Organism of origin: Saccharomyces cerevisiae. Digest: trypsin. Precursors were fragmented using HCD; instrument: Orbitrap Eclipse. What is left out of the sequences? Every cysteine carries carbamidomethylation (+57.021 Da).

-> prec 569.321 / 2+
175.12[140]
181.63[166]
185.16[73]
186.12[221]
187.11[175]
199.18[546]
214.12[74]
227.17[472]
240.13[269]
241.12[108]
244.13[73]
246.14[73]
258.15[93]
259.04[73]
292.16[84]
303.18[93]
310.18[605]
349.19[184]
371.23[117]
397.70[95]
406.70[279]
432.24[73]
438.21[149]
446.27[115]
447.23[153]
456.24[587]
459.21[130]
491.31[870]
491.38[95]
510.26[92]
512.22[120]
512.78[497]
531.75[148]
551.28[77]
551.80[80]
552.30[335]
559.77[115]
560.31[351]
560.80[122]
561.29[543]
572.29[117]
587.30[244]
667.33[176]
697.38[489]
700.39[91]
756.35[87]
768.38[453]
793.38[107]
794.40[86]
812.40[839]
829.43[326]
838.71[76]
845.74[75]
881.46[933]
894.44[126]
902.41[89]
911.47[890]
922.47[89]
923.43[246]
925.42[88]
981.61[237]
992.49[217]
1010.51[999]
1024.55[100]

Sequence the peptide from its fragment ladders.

The precursor m/z of 569.321 at charge 2+ translates to a neutral mass of 1136.627 Da.

Start at 19.018 (water plus a proton) and follow the y series from the C-terminus:
y1 175.12: +156.10 = R
y? 446.27: +271.15 = an open gap
y? 560.31: +114.04 = N
y? 697.38: +137.07 = H
y? 812.40: +115.02 = D
y? 911.47: +99.07 = V
y? 1024.55: +113.08 = L/I
From the final y ion to the whole peptide (MH+): 113.08 = L/I

Together the steps give LLVDHN[271.15]R, with each open stretch written as its mass. Read L as L or I.

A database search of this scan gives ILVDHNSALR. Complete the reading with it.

Gap 271.15 -> SAL (271.153)
Peptide mass: 1136.630 Da (calculated).

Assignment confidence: 0.99
Identified fragments: 911.47 y8, 812.40 y7, 456.24 y8 2+, 199.18 a2, 512.78 y9 2+, 697.38 y6, 227.17 b2, 560.31 y5, 406.70 y7 2+, 349.19 y6 2+, 447.23 y8-H2O 2+, 175.12 y1, 894.44 y8-NH3, 446.27 y4, 1024.55 y9, 397.70 y7-H2O 2+